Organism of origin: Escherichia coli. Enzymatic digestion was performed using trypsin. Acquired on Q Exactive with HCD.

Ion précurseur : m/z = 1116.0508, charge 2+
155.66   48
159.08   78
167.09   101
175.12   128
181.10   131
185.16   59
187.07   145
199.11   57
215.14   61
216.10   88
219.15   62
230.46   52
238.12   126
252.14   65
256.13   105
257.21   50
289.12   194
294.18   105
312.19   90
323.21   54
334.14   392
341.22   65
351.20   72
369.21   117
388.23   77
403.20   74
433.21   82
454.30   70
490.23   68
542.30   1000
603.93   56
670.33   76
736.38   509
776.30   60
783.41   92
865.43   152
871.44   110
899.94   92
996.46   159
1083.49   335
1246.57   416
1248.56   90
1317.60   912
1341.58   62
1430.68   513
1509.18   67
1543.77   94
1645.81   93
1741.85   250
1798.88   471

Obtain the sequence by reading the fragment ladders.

The neutral mass is 2230.087 Da for the 2+ precursor at m/z 1116.0508.

y ions read from the C-terminal end; the starting point is water plus a proton (19.018):
y1 175.12: +156.10 = R
y ion 388.23: +213.11 = a gap that may be G + R, or N + V (this step gives no order)
y ion 542.30: +154.07 = a gap that may be G + P (this step gives no order)
y ion 736.38: +194.08 = H(+57.02)
y ion 865.43: +129.05 = E
y ion 996.46: +131.03 = M
y ion 1083.49: +87.03 = S
y ion 1246.57: +163.08 = Y
y ion 1317.60: +71.03 = A
y ion 1430.68: +113.08 = L/I
y ion 1543.77: +113.09 = L/I
y ion 1798.88: +255.11 = a gap, left open
Last y ion to whole peptide (MH+): 432.21 = a gap, left open

Reading the b ions from the N-terminus, with a proton (1.007) as the start:
b ion 187.07: +186.06 = a gap that may be W, or A + D, or E + G (this step gives no order)
b ion 334.14: +147.07 = F
b ion 433.21: +99.07 = V
b ion 490.23: +57.02 = G

Given the precursor mass, the b ion at 490.23 and the y ion at 1543.77 break bonds that are 198.10 apart: a gap that may be P + T (this step gives no order)

Sequence with mass gaps: (186.06 Da)FVG(198.10 Da)LLAYSMEH[Carbamidomethyl](154.07 Da)(213.11 Da)R. Leu and Ile weigh the same, so both are written L.

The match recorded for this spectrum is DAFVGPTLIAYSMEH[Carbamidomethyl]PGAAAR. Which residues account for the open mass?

DA accounts for the 186.06 gap (calc. 186.064).
PT accounts for the 198.10 gap (calc. 198.100).
PG accounts for the 154.07 gap (calc. 154.074).
AAA accounts for the 213.11 gap (calc. 213.111).
Total: 2230.084 Da calculated, 2230.087 Da from the precursor.

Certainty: 0.90
Peaks accounted for:
ion	m/z
a2+	159.08
y1+	175.12
internal PT-H2O	181.10
b2+	187.07
internal PT	199.11
internal TL	215.14
internal GPT-H2O	238.12
internal GPT	256.13
internal PTL-H2O	294.18
internal PTL	312.19
b3+	334.14
internal GPTL	369.21
y4+	388.23
b4+	433.21
b5+	490.23
y6+	542.30
b7-H2O+	670.33
y7+	736.38
b8-H2O+	783.41
y8+	865.43
y16++	871.44
y17++	899.94
y9+	996.46
y10+	1083.49
y11+	1246.57
y12+	1317.60
y13+	1430.68
y14+	1543.77
y16+	1741.85
y17+	1798.88